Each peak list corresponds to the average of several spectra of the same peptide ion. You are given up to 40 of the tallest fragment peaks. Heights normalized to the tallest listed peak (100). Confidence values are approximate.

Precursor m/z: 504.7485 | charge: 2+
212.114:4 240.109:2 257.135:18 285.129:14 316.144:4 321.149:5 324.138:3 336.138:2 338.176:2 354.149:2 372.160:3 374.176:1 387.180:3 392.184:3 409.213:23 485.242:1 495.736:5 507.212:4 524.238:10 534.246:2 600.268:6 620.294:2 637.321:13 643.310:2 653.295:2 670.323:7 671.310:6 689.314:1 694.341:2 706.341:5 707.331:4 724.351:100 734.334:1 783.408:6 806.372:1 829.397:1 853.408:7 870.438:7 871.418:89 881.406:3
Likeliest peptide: HFSIDAYR, 99%
PTMs: none; Formula: C46H65N13O13; Intensity explained: 88%; Order taken from the database: Y7-R8
Explained peaks: {"257.135": "a2", "285.129": "b2", "316.144": "SID internal", "321.149": "y2-NH3", "338.176": "y2", "354.149": "b3-H2O", "372.160": "b3", "387.180": "SIDA internal", "392.184": "y3-NH3", "409.213": "y3", "485.242": "b4", "495.736": "precursor-H2O 2+", "507.212": "y4-NH3", "524.238": "y4", "600.268": "b5", "620.294": "y5-NH3", "637.321": "y5", "643.310": "a6", "653.295": "b6-H2O", "671.310": "b6", "706.341": "y6-H2O", "707.331": "y6-NH3", "724.351": "y6", "853.408": "y7-H2O", "871.418": "y7"}

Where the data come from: In terms of species, the sample is from Zea mays. Ions fragmented via CID.